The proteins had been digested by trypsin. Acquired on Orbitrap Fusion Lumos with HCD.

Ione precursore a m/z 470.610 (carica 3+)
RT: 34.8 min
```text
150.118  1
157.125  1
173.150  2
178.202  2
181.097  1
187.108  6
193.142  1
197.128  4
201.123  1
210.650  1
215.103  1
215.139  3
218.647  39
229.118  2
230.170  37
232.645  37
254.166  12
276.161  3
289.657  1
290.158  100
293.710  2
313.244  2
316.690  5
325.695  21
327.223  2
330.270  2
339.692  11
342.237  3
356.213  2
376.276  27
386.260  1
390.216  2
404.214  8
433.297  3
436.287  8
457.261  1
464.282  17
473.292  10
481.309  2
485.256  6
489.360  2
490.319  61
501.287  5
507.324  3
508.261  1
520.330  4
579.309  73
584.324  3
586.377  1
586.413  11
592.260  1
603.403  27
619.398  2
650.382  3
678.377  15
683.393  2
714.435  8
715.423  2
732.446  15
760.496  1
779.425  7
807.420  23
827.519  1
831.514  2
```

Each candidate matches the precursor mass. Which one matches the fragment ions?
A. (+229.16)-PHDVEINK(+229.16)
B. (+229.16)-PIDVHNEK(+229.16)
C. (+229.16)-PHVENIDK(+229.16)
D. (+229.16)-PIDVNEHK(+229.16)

It's A: (+229.16)-PHDVEINK(+229.16).

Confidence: very high, 99%
What each peak is: 187.108 is internal DV-28; 201.123 is internal VE-28; 215.103 is internal DV; 229.118 is internal VE; 230.170 is tag ion; 232.645 is b2^2; 290.158 is b3^2; 327.223 is b1; 339.692 is b4^2; 376.276 is y1; 404.214 is b5^2; 436.287 is a2; 464.282 is b2; 473.292 is y2-17; 490.319 is y2; 579.309 is b3; 586.377 is y3-17; 603.403 is y3; 650.382 is a4; 678.377 is b4; 714.435 is y4-18; 715.423 is y4-17; 732.446 is y4; 779.425 is a5; 807.420 is b5; 831.514 is y5